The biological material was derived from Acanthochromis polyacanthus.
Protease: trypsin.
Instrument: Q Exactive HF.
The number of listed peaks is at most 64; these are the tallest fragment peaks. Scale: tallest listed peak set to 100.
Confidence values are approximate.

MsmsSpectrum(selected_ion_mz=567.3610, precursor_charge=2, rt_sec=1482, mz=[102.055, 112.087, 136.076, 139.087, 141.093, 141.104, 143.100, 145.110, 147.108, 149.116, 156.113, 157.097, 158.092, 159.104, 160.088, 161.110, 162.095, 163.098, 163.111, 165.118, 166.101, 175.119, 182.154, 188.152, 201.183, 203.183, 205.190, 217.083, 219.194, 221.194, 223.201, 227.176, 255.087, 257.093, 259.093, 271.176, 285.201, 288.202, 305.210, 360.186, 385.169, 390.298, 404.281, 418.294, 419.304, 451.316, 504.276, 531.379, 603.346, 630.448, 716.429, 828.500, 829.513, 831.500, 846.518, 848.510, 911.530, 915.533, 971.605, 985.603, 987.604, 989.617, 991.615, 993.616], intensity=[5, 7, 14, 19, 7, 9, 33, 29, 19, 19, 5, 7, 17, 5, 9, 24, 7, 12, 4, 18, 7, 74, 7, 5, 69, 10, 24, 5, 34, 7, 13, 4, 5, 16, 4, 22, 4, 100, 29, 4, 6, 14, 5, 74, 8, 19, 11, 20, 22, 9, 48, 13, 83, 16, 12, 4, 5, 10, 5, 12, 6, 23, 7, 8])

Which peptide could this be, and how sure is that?
(itraq8)-IIVSELR
P(correct): 0.98

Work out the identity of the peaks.
immonium E 102.055
immonium R-NH3 112.087
y1-NH3 158.092
y1 175.119
y2-NH3 271.176
y2 288.202
tag ion 305.210
a1 390.298
b1 418.294
y4 504.276
b2 531.379
y5 603.346
b3 630.448
y6 716.429
b5 846.518

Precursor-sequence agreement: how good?
theoretical_mz=567.3634; error=-4.2 ppm.